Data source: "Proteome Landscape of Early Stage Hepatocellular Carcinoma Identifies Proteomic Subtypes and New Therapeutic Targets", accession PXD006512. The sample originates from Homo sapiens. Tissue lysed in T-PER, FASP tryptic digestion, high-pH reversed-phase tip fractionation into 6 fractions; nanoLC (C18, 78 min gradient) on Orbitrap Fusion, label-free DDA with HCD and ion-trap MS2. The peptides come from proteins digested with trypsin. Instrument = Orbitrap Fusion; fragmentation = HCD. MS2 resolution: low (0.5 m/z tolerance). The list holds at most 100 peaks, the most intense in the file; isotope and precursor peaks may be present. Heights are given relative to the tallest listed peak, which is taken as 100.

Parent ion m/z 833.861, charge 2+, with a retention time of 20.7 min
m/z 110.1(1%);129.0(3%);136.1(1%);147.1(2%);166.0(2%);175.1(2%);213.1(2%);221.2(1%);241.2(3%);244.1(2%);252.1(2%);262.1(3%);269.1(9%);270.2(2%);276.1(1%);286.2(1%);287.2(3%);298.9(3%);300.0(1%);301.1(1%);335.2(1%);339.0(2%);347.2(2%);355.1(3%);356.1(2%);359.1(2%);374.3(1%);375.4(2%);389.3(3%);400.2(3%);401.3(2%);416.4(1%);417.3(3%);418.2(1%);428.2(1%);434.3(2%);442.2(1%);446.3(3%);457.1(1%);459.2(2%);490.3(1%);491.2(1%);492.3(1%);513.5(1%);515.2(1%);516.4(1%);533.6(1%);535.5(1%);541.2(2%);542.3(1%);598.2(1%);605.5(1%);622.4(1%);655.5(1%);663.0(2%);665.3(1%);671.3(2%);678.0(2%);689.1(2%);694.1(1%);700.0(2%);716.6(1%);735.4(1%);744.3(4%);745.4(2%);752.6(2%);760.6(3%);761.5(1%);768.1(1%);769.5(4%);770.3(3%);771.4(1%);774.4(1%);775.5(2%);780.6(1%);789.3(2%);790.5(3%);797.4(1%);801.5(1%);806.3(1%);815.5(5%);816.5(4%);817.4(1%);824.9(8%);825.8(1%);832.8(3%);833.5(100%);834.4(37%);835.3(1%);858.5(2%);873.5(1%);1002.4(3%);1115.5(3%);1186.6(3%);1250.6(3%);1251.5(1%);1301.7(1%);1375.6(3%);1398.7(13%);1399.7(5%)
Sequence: MHPDALEEPDDQNR, confident, 99%
Monoisotopic mass: 1665.7053 Da; Explained intensity: 21%; Source protein: Low affinity immunoglobulin gamma Fc region receptor II-b (FCGR2B, P31994); Location: 296-309; Protein's organism: Homo sapiens; Neutral mass: 1665.707 Da; Order not fixed by the main ion series: M1-H2, P9-D11, Q12-N13
Identified fragments: 175.1 -> y1, 417.3 -> y3, 744.3 -> y6, 873.5 -> y7, 1002.4 -> y8, 1115.5 -> y9, 1186.6 -> y10, 1301.7 -> y11, 1398.7 -> y12, 700.0 -> y12++, 269.1 -> b2, 665.3 -> b6, 1250.6 -> b11, 400.2 -> y3-NH3, 515.2 -> y4-NH3, 241.2 -> a2, 824.9 -> parent-H2O++, 110.1 -> H immonium, 745.4 -> y6 isotope, 1251.5 -> b11 isotope, 1399.7 -> y12 isotope